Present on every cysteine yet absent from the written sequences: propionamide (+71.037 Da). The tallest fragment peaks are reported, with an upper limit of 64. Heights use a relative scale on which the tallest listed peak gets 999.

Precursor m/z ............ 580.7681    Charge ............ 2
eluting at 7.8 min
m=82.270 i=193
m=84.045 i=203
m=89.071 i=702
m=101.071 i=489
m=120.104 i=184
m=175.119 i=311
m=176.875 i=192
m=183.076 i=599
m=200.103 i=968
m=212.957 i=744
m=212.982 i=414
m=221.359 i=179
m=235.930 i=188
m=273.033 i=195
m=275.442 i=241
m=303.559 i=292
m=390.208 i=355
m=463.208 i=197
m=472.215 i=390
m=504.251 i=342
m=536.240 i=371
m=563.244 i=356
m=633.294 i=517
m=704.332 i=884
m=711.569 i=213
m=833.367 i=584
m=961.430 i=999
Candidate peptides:
1. AQQEAENSQR, 99%
Calculated mass: 1159.5218 Da | Error: -0.1 ppm | Intensity explained: 62% | Bond coverage: 7 of 9 | Species: Bos taurus | Precursor neutral mass: 1159.522 Da | Order taken from the database: A1-Q2, S8-Q9
Annotated peaks: y(8)+ at 961.430 | b(2)+ at 200.103 | y(6)+ at 704.332 | b(2)-NH3+ at 183.076 | y(7)+ at 833.367 | y(5)+ at 633.294 | imm(Q) at 101.071 | y(8)-H2O++ at 472.215 | y(9)-H2O++ at 536.240 | y(3)+ at 390.208 | y(4)+ at 504.251 | y(1)+ at 175.119 | imm(E-H2O) at 84.045

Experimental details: Sample origin: Bos taurus. Conditions of this sample: strain: German Holstein; material: kidney cortex and medulla; medium: total mixed ration, 15% crude protein. Proteins were cut into peptides with trypsin. Spectra were acquired on Q Exactive HF.